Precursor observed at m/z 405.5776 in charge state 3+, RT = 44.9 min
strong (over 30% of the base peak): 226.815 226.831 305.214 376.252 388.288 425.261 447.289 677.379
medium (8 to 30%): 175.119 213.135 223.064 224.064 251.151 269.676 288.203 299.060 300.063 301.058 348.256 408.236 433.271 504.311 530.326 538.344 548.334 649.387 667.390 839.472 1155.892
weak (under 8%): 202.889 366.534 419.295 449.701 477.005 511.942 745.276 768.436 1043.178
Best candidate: (tmtpro)-AATEIHLR
Posterior probability: 0.99
Close rivals: n/a
Precursor mass error: +0.5 ppm; Intensity explained: 63%; Backbone bonds with an ion: 7 of 7; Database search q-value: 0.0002; Taxon: Bdellovibrio bacteriovorus; Order taken from the database: none
Fragment assignments: 175.119 y1, 213.135 y3 2+, 251.151 internal-IH, 269.676 y4 2+, 288.203 y2, 305.214 cleaved tag, 348.256 a1, 376.252 b1, 408.236 y3-NH3, 419.295 a2, 425.261 y3, 447.289 b2, 530.326 b3-H2O, 538.344 y4, 548.334 b3, 649.387 a4, 667.390 y5, 677.379 b4, 768.436 y6, 839.472 y7

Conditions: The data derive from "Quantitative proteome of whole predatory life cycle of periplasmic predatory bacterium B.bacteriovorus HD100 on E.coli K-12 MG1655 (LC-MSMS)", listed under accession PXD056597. Sample: Bdellovibrio bacteriovorus HD100. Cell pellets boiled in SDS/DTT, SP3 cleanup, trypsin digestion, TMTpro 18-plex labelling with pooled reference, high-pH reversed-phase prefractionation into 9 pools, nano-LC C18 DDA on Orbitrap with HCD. Recorded for this sample: strain: HD100 and K-12 MG1655; material: cell pellet; genotype: wild type; medium: Ca/HEPES buffer. Peptides were produced with trypsin as the protease. The instrument in this experiment was Orbitrap Fusion Lumos.